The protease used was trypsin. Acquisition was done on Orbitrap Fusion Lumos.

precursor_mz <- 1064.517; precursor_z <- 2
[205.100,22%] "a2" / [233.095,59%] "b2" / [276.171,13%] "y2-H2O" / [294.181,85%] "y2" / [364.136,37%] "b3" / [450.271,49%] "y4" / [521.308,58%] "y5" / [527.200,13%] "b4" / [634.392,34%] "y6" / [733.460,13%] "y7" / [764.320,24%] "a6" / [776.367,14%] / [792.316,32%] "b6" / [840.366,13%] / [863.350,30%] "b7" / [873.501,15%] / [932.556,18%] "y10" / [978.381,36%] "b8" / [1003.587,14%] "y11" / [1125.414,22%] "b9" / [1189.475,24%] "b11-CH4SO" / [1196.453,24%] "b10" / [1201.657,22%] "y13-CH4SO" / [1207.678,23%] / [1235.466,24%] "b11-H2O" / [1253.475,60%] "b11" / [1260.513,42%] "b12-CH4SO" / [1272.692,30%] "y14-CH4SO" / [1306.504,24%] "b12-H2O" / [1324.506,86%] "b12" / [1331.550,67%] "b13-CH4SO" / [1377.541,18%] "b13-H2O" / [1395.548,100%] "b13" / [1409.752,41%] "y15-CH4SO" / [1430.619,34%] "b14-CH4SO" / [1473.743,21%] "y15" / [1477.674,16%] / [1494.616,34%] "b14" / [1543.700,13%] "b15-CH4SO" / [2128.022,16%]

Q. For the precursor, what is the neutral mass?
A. 2127.019 Da = 2 × (m/z − 1.00728).

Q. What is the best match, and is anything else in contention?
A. TMMYQHADM[Oxidation]AGAAVIAGVFK
P(correct): 90%